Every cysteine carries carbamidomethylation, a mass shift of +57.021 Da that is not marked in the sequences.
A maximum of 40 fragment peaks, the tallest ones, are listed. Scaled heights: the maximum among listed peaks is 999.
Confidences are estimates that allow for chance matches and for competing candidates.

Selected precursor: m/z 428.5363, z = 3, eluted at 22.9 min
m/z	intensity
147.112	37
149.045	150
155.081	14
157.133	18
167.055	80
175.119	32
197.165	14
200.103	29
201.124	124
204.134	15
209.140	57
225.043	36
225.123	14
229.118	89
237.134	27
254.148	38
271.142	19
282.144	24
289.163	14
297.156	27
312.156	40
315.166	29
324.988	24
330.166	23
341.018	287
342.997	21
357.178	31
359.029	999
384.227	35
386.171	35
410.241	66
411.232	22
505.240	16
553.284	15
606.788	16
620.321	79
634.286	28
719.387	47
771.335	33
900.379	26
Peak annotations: y1 175.119, b3 200.103, b4 271.142, y3 289.163, b5 384.227, y7^2 386.171, y5 505.240, y12^2 606.788, y6 634.286, y7 771.335, y8 900.379
Peptide candidates:
1. AGAALEHESEGGR (0.90)
Calculated monoisotopic mass: 1282.5902 Da
Mass error: -2.4 ppm
Bonds covered: 9 of 12
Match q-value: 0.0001
Residues whose order the peaks leave open: G2-A3, S9-E10

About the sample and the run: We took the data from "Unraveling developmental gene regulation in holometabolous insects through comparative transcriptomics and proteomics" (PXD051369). The sample was taken from Bombyx mori. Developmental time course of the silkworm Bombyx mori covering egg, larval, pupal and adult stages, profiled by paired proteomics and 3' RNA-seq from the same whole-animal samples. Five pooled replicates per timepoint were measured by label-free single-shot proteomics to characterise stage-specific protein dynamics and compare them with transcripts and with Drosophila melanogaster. Recorded for this sample: material: whole animal; time: egg, freshly laid (white); stage: egg. The peptides come from proteins digested with trypsin. MS instrument: Orbitrap Exploris 480 | fragmentation: HCD.